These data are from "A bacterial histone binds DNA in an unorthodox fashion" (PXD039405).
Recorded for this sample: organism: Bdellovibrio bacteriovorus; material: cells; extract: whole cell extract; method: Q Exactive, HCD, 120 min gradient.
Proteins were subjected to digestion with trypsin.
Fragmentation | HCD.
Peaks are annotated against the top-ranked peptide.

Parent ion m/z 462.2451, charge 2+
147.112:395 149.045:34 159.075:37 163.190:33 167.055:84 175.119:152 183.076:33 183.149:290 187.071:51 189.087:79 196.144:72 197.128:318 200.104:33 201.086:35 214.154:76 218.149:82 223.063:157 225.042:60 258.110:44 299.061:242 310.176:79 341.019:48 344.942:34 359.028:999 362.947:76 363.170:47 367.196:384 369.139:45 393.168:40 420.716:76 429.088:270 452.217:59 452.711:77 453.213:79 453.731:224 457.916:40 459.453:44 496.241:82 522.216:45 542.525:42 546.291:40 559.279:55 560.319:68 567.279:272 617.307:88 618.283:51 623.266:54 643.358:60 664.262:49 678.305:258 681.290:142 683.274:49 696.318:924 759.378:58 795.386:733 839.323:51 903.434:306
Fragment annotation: y6 at 696.318, y7 at 795.386, y1 at 147.112, y3 at 367.196, y5 at 567.279, y6-H2O at 678.305, precursor-NH3^2 at 453.731, y4 at 496.241, y2 at 310.176, int(EG) at 187.071, int(AEG) at 258.110, int(EG-CO) at 159.075, int(EA) at 201.086, int(EA-H2O) at 183.076
Sequence: KVEAEGYK
Chance of being right: 99%
Not ruled out: nothing close
Formula: C41H66N10O14 | Calculated monoisotopic mass: 922.4760 Da | Error: -0.4 ppm | Share of listed intensity explained: 43% | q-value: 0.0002 | From protein: PepSY domain-containing protein (AZI86_05300, A0A150WPN2) | Neutral mass: 922.476 Da